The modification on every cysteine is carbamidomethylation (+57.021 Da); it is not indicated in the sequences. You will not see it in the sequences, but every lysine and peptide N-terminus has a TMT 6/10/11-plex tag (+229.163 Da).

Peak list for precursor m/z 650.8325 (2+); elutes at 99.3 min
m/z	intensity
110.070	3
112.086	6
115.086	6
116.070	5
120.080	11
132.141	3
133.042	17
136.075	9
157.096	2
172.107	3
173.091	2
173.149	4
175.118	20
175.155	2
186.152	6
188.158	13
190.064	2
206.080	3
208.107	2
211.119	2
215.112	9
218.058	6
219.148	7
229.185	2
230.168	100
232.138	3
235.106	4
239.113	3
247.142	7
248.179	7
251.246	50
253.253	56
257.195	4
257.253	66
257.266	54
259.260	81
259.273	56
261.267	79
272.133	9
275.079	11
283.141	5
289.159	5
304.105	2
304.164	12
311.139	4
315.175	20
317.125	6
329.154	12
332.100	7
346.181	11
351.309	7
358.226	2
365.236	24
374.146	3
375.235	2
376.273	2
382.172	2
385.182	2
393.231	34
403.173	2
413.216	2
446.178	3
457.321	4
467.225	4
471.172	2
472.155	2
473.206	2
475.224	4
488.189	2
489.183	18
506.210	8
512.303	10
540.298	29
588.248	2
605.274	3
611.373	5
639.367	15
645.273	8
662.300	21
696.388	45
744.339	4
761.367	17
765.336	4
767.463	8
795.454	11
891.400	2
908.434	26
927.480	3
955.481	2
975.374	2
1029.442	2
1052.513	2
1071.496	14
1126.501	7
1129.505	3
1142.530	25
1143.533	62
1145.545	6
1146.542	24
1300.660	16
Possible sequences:
1. YFVGVCGGGR (confident)
Calculated mass: 1299.6597 Da; Mass error: -7.1 ppm; Bonds covered: 9 of 9; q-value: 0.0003; Species: Mytilus galloprovincialis; Observed mass: 1299.650 Da; Order not fixed by the main ion series: none
Peak assignments: imm R-NH3 = 112.09; imm F = 120.08; imm C(cam) = 133.04; imm Y = 136.08; y1 = 175.12; y2-NH3 = 215.11; cleaved tag = 230.17; y2 = 232.14; y3-NH3 = 272.13; int. CGG = 275.08; y3 = 289.16; int. FVG = 304.16; int. GVC = 317.13; y4-NH3 = 329.15; int. CGGG = 332.10; y4 = 346.18; a1 = 365.24; int. GVCG = 374.15; b1 = 393.23; y5-NH3 = 489.18; y5 = 506.21; a2 = 512.30; b2 = 540.30; y6-NH3 = 588.25; y6 = 605.27; a3 = 611.37; b3 = 639.37; y7-NH3 = 645.27; y7 = 662.30; b4 = 696.39; y8-NH3 = 744.34; y8 = 761.37; a5 = 767.46; b5 = 795.45; y9-NH3 = 891.40; y9 = 908.43; b6 = 955.48; prec = 1300.66

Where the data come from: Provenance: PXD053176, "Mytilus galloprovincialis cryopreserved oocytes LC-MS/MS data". organism=Mytilus galloprovincialis. The protein sample was treated with trypsin for digestion. MS instrument: LTQ Orbitrap Elite.